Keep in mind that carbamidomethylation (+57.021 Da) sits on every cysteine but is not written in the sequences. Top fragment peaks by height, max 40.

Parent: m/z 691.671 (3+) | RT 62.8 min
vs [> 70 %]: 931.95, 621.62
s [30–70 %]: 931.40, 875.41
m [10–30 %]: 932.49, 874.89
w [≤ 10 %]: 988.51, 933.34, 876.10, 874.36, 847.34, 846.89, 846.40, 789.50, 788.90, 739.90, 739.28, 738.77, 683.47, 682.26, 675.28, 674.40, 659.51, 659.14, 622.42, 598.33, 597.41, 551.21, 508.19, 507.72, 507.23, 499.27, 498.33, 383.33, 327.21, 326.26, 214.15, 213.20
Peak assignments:
674.40 y(5)
551.21 y(10)^2+
874.89 y(16)^2+
931.40 y(17)^2+
213.20 b(2)
326.26 b(3)
597.41 b(6)
739.90 b(15)-H2O^2+
Best candidate: VIIGDVDCTSPGGKPLCER (90%)
PTMs: only the fixed ones | Molecular formula: C86H145N25O30S2 | Share of listed intensity explained: 22% | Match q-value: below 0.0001 | Taxon: Prymnesium parvum | Residues the ladder does not order: V1-I2, G4-V6, D7-T9, S10-K14, P15-R19

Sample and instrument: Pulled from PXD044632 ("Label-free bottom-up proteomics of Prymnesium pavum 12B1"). Sample species: Prymnesium parvum. The sample: strain: 12B1; material: lyophilized cell pellet; extract: tryptic peptides (urea/SDS lysate). Proteins were proteolysed with trypsin. These are CID spectra acquired on Orbitrap Fusion. Fragment tolerance: 0.5 m/z.